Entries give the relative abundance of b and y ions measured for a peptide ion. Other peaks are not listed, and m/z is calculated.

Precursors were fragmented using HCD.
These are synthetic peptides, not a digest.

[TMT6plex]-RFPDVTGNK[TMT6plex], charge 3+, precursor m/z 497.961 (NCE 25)
193.639/1 "b1++"
267.173/2 "b2++"
324.698/5 "y4++"
373.213/100 "b4++"
376.276/6 "y1"
386.271/1 "b1"
422.748/8 "b5++"
473.271/10 "b6++"
490.319/5 "y2"
501.782/4 "b7++"
547.340/14 "y3"
558.804/2 "b8++"
648.388/11 "y4"
745.419/1 "b4"
747.456/44 "y5"
959.536/2 "y7"

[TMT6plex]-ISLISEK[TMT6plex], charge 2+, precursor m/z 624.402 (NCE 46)
343.254/52 "b1"
376.276/37 "y1"
430.286/100 "b2"
505.318/15 "y2"
543.370/49 "b3"
592.350/37 "y3"
656.454/16 "b4"
705.434/14 "y4"
743.486/6 "b5"
818.518/4 "y5"
872.529/2 "b6"
905.551/9 "y6"

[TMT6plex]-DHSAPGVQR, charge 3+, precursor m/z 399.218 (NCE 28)
175.119/22 "y1"
241.632/48 "b2++"
278.664/46 "y5++"
285.148/40 "b3++"
303.178/4 "y2"
314.182/1 "y6++"
320.666/6 "b4++"
345.197/20 "b1"
402.246/6 "y3"
459.267/45 "y4"
482.256/31 "b2"
556.320/100 "y5"
569.288/17 "b3"
627.357/9 "y6"
640.325/12 "b4"
714.389/4 "y7"

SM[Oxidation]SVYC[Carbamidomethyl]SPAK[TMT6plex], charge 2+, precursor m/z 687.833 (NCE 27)
235.075/29 "b2"
322.107/21 "b3"
376.276/31 "y1"
421.175/32 "b4"
447.313/11 "y2"
544.366/97 "y3"
584.238/12 "b5"
631.398/73 "y4"
744.269/13 "b6"
791.428/70 "y5"
954.492/100 "y6"
1053.560/18 "y7"
1140.592/18 "y8"

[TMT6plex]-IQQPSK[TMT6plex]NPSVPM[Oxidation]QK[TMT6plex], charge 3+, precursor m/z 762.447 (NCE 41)
343.254/76 "b1"
374.715/11 "y4++"
376.276/50 "y1"
471.313/82 "b2"
504.334/47 "y2"
570.861/32 "b6++"
599.371/100 "b3"
627.882/95 "b7++"
651.370/5 "y3"
676.409/16 "b8++"
696.424/5 "b4"
719.925/87 "b9++"
748.422/29 "y4"
769.459/32 "b10++"
847.491/3 "y5"
1031.576/5 "y7"
1140.714/5 "b6"
1254.757/18 "b7"
1351.810/3 "b8"
1438.842/8 "b9"
1537.910/5 "b10"

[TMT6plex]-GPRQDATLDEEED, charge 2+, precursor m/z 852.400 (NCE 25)
134.045/1 "y1"
263.087/3 "y2"
287.192/3 "b1"
392.130/4 "y3"
427.738/2 "b6++"
478.262/3 "b7++"
521.173/3 "y4"
534.804/8 "b8++"
592.317/100 "b9++"
636.200/2 "y5"
656.838/27 "b10++"
721.360/50 "b11++"
783.431/24 "b5"
785.881/81 "b12++"
850.331/2 "y7"
854.468/5 "b6"
921.368/9 "y8"
1068.600/4 "b8"
1183.627/6 "b9"
1312.669/4 "b10"
1417.608/2 "y12"
1441.712/2 "b11"

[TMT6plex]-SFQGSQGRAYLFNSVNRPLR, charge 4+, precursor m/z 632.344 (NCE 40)
175.119/100 "y1"
271.182/10 "y4++"
317.202/32 "b1"
385.256/57 "y3"
421.254/17 "y7++"
464.271/36 "b2"
478.275/7 "y8++"
539.286/21 "b8++"
551.809/17 "y9++"
574.804/19 "b9++"
592.329/35 "b3"
608.352/21 "y10++"
649.351/41 "b4"
656.336/58 "b10++"
689.883/22 "y11++"
712.878/65 "b11++"
725.402/25 "y12++"
736.383/24 "b5"
784.752/8 "b19+++"
786.412/37 "b12++"
843.433/31 "b13++"
864.441/12 "b6"
886.950/8 "b14++"
921.463/12 "b7"
939.508/21 "y16++"
993.505/8 "b16++"

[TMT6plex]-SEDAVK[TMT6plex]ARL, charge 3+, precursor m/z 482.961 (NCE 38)
132.102/3 "y1"
288.203/2 "y2"
317.202/5 "b1"
358.753/1 "y4++"
359.240/4 "y3"
408.287/2 "y5++"
443.805/100 "y6++"
446.245/14 "b2"
501.319/9 "y7++"
544.821/46 "b6++"
561.272/90 "b3"
565.840/6 "y8++"
580.340/23 "b7++"
632.309/33 "b4"
716.498/2 "y4"
731.377/5 "b5"